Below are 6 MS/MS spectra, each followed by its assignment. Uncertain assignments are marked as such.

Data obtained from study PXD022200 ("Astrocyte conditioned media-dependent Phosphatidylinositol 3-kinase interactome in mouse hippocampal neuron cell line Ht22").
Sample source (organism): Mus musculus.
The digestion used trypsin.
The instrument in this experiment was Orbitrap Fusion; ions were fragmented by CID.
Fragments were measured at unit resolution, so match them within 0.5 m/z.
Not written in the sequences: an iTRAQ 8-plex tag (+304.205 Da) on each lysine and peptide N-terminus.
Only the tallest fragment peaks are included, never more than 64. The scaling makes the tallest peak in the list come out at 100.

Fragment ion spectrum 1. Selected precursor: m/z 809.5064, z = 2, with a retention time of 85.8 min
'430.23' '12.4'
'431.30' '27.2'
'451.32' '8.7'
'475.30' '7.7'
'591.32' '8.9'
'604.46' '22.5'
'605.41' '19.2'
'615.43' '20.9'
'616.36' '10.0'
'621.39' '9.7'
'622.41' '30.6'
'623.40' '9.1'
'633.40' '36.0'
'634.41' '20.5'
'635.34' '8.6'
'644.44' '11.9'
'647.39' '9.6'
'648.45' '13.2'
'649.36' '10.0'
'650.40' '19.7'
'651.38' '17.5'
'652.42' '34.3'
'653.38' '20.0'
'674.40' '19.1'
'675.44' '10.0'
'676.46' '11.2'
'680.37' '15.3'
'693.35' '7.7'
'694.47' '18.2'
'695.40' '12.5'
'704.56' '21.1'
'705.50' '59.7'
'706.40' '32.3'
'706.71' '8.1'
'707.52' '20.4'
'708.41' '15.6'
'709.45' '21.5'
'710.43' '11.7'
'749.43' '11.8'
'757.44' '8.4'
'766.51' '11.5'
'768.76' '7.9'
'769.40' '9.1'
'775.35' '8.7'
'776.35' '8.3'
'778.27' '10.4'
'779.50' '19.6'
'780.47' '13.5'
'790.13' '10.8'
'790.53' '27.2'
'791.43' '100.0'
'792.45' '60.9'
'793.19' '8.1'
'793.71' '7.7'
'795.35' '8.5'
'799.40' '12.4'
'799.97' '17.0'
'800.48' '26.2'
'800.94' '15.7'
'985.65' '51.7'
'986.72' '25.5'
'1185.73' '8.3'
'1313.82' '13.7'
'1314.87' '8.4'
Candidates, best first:
* QSLPPGLAVK | 40%
What each peak is:
mz,ion
791.43,y5
792.45,y5 iso1
985.65,y7
633.40,b3
800.48,p-18^2
986.72,y7 iso1
604.46,y3-17
615.43,b3-18
621.39,y3
451.32,y1
1185.73,y9

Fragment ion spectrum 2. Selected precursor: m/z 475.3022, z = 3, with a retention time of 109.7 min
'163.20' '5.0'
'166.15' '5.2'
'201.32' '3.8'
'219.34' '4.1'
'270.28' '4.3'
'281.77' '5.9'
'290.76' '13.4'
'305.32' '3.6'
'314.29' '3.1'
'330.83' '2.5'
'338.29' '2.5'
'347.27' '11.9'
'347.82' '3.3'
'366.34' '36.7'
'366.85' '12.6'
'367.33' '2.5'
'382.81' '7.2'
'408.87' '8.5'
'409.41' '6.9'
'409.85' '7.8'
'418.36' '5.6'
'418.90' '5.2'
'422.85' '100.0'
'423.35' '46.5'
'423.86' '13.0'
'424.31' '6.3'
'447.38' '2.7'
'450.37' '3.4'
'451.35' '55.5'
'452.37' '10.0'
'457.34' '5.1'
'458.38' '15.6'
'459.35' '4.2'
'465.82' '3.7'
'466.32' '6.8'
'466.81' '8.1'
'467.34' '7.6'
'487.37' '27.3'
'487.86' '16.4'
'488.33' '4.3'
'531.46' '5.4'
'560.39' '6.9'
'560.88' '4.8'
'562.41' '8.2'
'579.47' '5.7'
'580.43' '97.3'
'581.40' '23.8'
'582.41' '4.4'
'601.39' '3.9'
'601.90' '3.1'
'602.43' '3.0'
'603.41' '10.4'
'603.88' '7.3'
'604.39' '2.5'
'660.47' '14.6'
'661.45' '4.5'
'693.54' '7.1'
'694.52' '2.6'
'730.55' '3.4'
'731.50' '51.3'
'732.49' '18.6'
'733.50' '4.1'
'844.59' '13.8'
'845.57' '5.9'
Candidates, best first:
* LLEAIEK | 90%
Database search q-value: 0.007
What each peak is:
mz,ion
422.85,b5^2
580.43,y2
451.35,y1
731.50,b4
366.34,b4^2
487.37,b6^2
581.40,y2 iso1
732.49,b4 iso1
660.47,b3
844.59,b5
290.76,y2^2
347.27,y3^2
452.37,y1 iso1
562.41,y2-18
382.81,y4^2
693.54,y3
845.57,b5 iso1
418.36,b1
531.46,b2
661.45,b3 iso1
447.38,y5^2
694.52,y3 iso1

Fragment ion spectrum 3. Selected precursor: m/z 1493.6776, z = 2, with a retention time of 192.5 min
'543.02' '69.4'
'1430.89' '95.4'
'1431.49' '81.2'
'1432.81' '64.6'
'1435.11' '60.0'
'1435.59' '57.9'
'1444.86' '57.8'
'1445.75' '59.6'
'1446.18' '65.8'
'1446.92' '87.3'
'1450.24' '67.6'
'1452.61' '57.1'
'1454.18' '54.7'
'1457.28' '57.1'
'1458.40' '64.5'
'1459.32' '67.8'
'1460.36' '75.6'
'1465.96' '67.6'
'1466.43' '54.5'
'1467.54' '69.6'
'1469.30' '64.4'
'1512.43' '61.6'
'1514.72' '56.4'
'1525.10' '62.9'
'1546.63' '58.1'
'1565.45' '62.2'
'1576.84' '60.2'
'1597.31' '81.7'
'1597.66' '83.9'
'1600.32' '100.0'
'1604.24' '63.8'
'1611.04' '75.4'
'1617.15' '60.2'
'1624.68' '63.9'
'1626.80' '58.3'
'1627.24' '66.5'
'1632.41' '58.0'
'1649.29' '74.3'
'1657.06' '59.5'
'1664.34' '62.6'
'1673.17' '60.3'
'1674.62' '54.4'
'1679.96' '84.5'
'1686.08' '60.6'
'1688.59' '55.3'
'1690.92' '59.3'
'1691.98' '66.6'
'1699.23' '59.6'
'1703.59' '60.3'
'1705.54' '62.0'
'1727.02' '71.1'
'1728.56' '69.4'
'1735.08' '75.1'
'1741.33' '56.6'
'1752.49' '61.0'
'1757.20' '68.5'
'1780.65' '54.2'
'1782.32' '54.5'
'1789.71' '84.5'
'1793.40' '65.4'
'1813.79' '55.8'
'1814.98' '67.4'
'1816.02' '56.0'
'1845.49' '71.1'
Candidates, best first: no peptide assigned

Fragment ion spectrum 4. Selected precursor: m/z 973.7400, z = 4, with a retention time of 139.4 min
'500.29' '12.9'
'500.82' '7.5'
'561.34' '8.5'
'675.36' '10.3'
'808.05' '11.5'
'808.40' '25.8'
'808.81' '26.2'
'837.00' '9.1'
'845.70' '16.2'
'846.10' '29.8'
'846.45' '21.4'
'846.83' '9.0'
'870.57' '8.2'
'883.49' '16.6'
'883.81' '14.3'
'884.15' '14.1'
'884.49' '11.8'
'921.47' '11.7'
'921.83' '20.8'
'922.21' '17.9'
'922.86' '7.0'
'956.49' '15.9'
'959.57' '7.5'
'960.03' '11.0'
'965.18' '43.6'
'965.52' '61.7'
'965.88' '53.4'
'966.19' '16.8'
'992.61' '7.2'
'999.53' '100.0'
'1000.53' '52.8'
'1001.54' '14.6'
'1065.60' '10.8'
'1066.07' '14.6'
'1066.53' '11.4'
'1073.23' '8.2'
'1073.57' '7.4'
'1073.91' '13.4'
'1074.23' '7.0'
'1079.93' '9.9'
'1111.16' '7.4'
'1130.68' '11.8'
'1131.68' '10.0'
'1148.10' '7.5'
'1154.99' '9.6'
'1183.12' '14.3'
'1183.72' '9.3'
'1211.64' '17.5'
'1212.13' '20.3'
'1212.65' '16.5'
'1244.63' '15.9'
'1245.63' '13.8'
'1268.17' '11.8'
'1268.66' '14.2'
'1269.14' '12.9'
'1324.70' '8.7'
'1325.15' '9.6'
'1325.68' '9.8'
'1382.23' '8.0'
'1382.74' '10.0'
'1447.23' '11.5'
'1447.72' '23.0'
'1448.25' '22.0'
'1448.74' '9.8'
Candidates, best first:
* ADNNFNKEQQNAFYEILNMPNLNEEQR | 90%
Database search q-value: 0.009; Protein: Immunoglobulin G-binding protein A (spa, P38507)
What each peak is:
mz,ion
999.53,y8
1000.53,y8 iso1
1211.64,b15^2
956.49,b11^2
1244.63,y10
1245.63,y10 iso1
500.29,y8^2
1130.68,y9
1268.17,b16^2
1447.23,b19^2
1065.60,b13^2
675.36,y5
1131.68,y9 iso1
1325.15,b17^2
561.34,y4

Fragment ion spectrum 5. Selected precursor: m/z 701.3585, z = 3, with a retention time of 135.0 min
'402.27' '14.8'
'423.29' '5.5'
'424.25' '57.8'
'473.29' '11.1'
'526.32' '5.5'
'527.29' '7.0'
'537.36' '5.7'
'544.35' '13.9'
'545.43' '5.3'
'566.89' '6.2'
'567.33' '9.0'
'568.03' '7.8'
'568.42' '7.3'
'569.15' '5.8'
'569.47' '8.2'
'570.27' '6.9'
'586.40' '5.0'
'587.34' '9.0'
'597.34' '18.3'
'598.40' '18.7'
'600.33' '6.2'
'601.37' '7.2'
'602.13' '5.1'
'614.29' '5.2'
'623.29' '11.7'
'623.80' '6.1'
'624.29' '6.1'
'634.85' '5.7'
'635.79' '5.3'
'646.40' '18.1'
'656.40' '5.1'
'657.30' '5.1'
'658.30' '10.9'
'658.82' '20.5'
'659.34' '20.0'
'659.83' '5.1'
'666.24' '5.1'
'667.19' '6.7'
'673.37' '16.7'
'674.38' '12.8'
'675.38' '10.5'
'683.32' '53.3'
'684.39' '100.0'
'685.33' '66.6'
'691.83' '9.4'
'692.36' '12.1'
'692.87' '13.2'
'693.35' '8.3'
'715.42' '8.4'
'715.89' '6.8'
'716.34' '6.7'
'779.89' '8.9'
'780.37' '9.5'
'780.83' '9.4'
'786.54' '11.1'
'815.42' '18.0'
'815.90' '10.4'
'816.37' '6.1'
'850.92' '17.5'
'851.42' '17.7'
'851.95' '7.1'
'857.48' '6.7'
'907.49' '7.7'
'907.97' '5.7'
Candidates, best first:
* MYEQEM[Oxidation]IAIEAAINR | 60%
* M[Oxidation]YEQEMIAIEAAINR | 25%
The fragments leave the site open.
Protein: Phosphatidylinositol 4,5-bisphosphate 3-kinase catalytic subunit beta isoform (Pik3cb, Q8BTI9)
What each peak is under the best match:
mz,ion
658.82,b8^2
815.42,b11^2
850.92,b12^2
673.37,y6
402.27,y3
544.35,y5
623.29,b7^2
786.54,y7
473.29,y4
780.37,b10^2
715.42,b9^2
907.49,b13^2
527.29,y5-17
857.48,y8
526.32,y5-18
545.43,y5 iso1
656.40,y6-17

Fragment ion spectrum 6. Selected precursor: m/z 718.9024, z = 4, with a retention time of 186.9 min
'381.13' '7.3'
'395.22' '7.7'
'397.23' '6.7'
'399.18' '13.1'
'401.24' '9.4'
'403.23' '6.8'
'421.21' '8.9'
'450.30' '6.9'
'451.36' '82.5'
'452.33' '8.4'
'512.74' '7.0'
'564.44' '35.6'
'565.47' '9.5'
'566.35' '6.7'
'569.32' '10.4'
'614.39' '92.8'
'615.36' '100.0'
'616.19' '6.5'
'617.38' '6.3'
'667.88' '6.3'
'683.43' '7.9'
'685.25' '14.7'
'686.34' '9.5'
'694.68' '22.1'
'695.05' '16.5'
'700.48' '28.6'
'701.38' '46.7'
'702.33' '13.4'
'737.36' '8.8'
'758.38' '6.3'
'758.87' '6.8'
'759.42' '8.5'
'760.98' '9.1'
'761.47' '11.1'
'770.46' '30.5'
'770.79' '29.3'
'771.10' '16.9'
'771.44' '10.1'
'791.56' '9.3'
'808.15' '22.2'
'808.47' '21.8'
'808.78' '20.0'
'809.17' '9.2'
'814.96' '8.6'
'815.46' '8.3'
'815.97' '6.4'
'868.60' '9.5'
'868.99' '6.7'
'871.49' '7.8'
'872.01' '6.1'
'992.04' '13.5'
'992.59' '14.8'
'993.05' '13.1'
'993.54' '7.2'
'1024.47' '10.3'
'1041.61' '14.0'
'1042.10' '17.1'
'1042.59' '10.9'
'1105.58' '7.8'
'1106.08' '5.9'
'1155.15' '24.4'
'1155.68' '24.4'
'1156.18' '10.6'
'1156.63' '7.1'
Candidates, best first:
* QMSDEELSQYLLQLVQVLK | 90%
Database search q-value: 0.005; Protein: Phosphatidylinositol 4,5-bisphosphate 3-kinase catalytic subunit beta isoform (Pik3cb, Q8BTI9)
What each peak is:
mz,ion
451.36,y1
564.44,y2
1155.15,y17^2 or b17^2
1041.61,b15^2
992.04,b14^2
761.47,y10^2
1024.47,b6
868.60,y12^2
565.47,y2 iso1
791.56,y4
814.96,b11^2
452.33,y1 iso1
1105.58,b16^2
871.49,b12^2
758.38,b10^2
667.88,b9-18^2